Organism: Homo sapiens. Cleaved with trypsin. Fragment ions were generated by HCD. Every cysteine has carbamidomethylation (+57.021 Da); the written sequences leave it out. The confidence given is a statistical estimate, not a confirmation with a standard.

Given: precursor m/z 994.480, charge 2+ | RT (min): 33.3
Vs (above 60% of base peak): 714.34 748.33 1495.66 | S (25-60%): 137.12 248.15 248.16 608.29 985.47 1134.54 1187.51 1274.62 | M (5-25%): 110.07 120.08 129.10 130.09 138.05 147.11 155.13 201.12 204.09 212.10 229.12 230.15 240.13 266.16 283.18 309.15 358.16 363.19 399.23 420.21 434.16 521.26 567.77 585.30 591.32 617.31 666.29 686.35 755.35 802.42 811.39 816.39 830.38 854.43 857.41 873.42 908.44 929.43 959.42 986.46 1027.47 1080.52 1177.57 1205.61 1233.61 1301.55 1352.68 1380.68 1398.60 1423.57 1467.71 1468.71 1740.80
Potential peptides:
* IERGEEPPPEVFSTGDTK | 0.99
Theoretical neutral mass: 1986.9535 Da; Matched intensity: 58%; Backbone bonds with an ion: 14 of 17; Protein match: AT-rich interactive domain-containing protein 1B (ARID1B, Q8NFD5); Location: 1226-1243; Organism: Homo sapiens; Measured neutral mass: 1986.945 Da; Order taken from the database: I1-E2, G4-E5, P9-E10
Fragment assignments: [(120.08, "imm. F"), (129.10, "y1-H2O+"), (130.09, "y1-NH3+"), (147.11, "y1+"), (201.12, "EV-CO internal"), (229.12, "EV internal"), (230.15, "y2-H2O+"), (248.16, "y2+"), (363.19, "y3+"), (399.23, "b3+"), (420.21, "y4+"), (521.26, "y5+"), (567.77, "b10++"), (585.30, "b5+"), (608.29, "y6+"), (617.31, "b11++"), (686.35, "a6+"), (714.34, "b6+"), (755.35, "y7+"), (811.39, "b7+"), (854.43, "y8+"), (873.42, "y16++"), (908.44, "b8+"), (929.43, "y17-NH3++"), (985.47, "parent-H2O++"), (1080.52, "y10+"), (1134.54, "b10+"), (1177.57, "y11+"), (1205.61, "a11+"), (1233.61, "b11+"), (1274.62, "y12+"), (1352.68, "a12+"), (1380.68, "b12+"), (1467.71, "b13+"), (1468.71, "b13+ M+1"), (1740.80, "b16+")]